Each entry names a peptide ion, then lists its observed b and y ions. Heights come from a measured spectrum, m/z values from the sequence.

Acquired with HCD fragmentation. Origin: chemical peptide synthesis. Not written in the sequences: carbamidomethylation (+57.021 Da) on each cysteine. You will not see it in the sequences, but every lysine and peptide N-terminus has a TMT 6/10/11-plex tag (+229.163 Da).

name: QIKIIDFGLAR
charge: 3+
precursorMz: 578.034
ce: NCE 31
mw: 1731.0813
M/Z	norm. int.	ion
120.0811	1	immonium F
175.1190	33	y1
246.1561	2	y2
358.2288	11	b1
359.2401	2	y3
414.7890	9	b3^2
416.2616	1	y4
471.3311	20	b4^2
527.8730	18	b5^2
563.3300	63	y5
585.3865	100	b6^2
631.3951	6	y9^2
658.9208	4	b7^2
678.3569	6	y6
687.4315	22	b8^2
687.9371	23	y10^2
743.9735	18	b9^2
779.4921	16	b10^2
791.4410	4	y7

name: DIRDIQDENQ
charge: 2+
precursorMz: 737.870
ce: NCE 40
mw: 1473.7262
M/Z	norm. int.	ion
147.0764	21	y1
261.1194	10	y2
345.1971	55	b1
421.7503	5	b5^2
458.2812	13	b2
485.7796	21	b6^2
505.1889	1	y4
543.2931	100	b7^2
607.8144	18	b8^2
614.3823	4	b3
664.8358	15	b9^2
970.5519	3	b6
1085.5789	12	b7
1130.5437	20	y9
1214.6215	3	b8
1328.6644	2	b9

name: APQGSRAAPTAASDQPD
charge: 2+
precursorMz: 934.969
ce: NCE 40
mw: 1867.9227
M/Z	norm. int.	ion
134.0448	9	y1
231.0975	100	y2
301.2073	78	b1
398.2601	3	b2
484.7774	5	b8^2
526.3187	6	b3
583.3401	8	b4
583.8276	9	b10^2
619.3462	11	b11^2
654.8647	10	b12^2
670.3721	4	b5
698.3807	7	b13^2
755.8942	79	b14^2
819.9235	8	b15^2
826.4733	5	b6
897.5104	2	b7
968.5475	4	b8
1237.6851	3	b11
1308.7222	1	b12
1343.6187	2	y14
1510.7811	19	b14
1568.7300	6	y16

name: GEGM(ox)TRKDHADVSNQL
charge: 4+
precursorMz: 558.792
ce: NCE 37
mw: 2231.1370
M/Z	norm. int.	ion
132.1019	9	y1
260.1605	1	y2
416.2343	2	b2
450.5798	14	b8^3
461.2354	7	y4
496.2661	9	b9^3
519.9451	6	b10^3
558.2874	100	b11^3
587.3035	1	y13^3
591.3102	24	b12^3
620.3209	24	b13^3
649.3248	3	y15^3
658.3352	41	b14^3
675.3660	8	b8^2
701.0214	10	b15^3

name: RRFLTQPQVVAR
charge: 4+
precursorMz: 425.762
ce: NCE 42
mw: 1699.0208
M/Z	norm. int.	ion
175.1190	100	y1
181.4623	4	b2^3
193.6393	5	b1^2
230.4851	7	b3^3
246.1561	41	y2
271.6898	10	b2^2
301.8624	5	b5^3
344.5486	7	b6^3
345.2245	95	y3
376.8995	6	b7^3
401.7661	14	b4^2
444.2929	89	y4
452.2899	43	b5^2
516.3192	42	b6^2
564.8456	14	b7^2
572.3515	27	y5
669.4042	9	y6

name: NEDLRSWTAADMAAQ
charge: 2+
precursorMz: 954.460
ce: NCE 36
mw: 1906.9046
M/Z	norm. int.	ion
147.0764	20	y1
218.1135	8	y2
344.2131	5	b1
473.2557	4	b2
588.2827	34	b3
616.3171	5	b8^2
651.8356	9	b9^2
687.3542	6	b10^2
701.3668	4	b4
744.8677	100	b11^2
810.3879	28	b12^2
845.9064	25	b13^2
857.4678	3	b5
881.4250	9	b14^2
1130.5792	3	b7
1302.6639	3	b9
1320.6365	10	y12
1488.7280	10	b11

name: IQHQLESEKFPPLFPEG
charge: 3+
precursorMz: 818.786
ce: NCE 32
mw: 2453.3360
M/Z	norm. int.	ion
205.0819	5	y2
302.1347	100	y3
343.2543	7	b1
368.7188	13	b4^2
425.2608	6	b5^2
449.2031	12	y4
471.3128	8	b2
489.7821	5	b6^2
533.2982	2	b7^2
608.3718	7	b3
736.4304	5	b4
756.3926	14	y7
776.4484	33	b9^2
849.9826	83	b10^2
898.5090	16	b11^2
947.0353	5	b12^2
978.5570	4	b6
1003.5774	46	b13^2
1077.1116	47	b14^2
1698.9579	5	b10

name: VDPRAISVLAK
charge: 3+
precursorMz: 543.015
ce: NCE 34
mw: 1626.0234
M/Z	norm. int.	ion
329.2386	1	b1
376.2757	1	y1
444.2656	56	b2
447.3128	2	y2
560.3969	1	y3
592.3898	100	y9^2

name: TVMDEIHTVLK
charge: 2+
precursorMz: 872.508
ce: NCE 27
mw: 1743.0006
M/Z	norm. int.	ion
331.2179	17	b1
376.2757	100	y1
430.2863	24	b2
489.3598	50	y2
561.3268	20	b3
588.4282	29	y3
676.3537	67	b4
689.4759	23	y4
805.3963	38	b5
826.5348	64	y5
918.4804	43	b6
939.6189	19	y6
1055.5393	30	b7
1068.6615	47	y7
1314.7289	16	y9
1368.7395	15	b10

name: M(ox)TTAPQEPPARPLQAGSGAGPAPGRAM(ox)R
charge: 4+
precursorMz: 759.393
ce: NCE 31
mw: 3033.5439
M/Z	norm. int.	ion
650.3381	11	b4
677.6937	100	y21^3
805.4150	5	y17^2
853.1066	11	y26^3
1004.4920	37	b7